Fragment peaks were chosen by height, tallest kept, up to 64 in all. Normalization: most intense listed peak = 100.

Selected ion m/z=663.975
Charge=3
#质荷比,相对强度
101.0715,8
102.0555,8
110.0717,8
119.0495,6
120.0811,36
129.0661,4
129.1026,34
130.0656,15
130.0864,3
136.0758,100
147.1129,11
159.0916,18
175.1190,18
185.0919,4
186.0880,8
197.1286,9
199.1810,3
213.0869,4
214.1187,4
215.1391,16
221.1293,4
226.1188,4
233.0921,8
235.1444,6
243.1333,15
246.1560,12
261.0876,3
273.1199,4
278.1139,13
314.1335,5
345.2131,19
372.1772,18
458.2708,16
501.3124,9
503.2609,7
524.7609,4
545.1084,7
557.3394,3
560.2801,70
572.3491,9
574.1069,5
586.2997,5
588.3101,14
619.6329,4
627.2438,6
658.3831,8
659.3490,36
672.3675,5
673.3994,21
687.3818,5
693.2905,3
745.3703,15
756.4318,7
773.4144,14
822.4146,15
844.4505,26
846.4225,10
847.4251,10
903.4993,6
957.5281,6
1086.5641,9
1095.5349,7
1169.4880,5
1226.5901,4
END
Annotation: 101.0715: immonium Q, 102.0555: immonium E, 120.0811: immonium F, 136.0758: immonium Y, 175.1190: y1+, 261.0876: b2-NH3+, 278.1139: b2+, 501.3124: y4+, 572.3491: y5+, 673.3994: y6+, 756.4318: y7-CH4SO+, 903.4993: y8-CH4SO+, 1226.5901: y10+
Peptide: YNEDNKMQFM(+15.99)TANLVR, probability 60%; else YNEDNKM(+15.99)QFMTANLVR, probability 30%
Observed mass: 1988.903 Da

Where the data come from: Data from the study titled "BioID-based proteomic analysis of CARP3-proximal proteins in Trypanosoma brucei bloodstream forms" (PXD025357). Sampled organism(s): Trypanosoma brucei. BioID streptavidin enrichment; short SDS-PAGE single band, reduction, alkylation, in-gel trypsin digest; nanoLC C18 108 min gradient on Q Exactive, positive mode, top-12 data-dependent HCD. The sample: material: cells; time: bloodstream form. Digestion protease: trypsin. Run on Q Exactive. The software merged each recognised isotope cluster into one peak at charge 1.